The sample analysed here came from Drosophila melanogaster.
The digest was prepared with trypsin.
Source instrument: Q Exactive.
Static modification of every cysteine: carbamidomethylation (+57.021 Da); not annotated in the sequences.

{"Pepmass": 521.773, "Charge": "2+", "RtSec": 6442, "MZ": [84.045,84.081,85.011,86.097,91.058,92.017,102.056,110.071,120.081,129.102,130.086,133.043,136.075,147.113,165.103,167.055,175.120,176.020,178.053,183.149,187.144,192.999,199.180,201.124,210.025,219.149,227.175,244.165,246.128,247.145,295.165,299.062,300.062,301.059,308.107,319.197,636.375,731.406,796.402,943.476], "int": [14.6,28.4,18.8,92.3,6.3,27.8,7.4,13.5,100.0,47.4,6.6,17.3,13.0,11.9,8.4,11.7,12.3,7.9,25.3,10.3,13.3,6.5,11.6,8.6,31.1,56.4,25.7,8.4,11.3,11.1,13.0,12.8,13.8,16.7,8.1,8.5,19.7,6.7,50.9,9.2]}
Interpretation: VFCIGFTAK [firm]
Calculated monoisotopic mass: 1041.5317 Da; Matched intensity: 58%; Backbone bonds with an ion: 5 of 8; Protein's organism: Drosophila melanogaster; Measured neutral mass: 1041.531 Da
Annotated peaks:
  84.081 K-NH3 immonium
  86.097 L/I immonium
  120.081 F immonium
  129.102 y1-H2O
  130.086 y1-NH3
  133.043 C(cam) immonium
  147.113 y1
  201.124 y2-NH3
  219.149 a2
  247.145 b2
  308.107 FC internal
  319.197 y3
  636.375 y6
  796.402 y7
  943.476 y8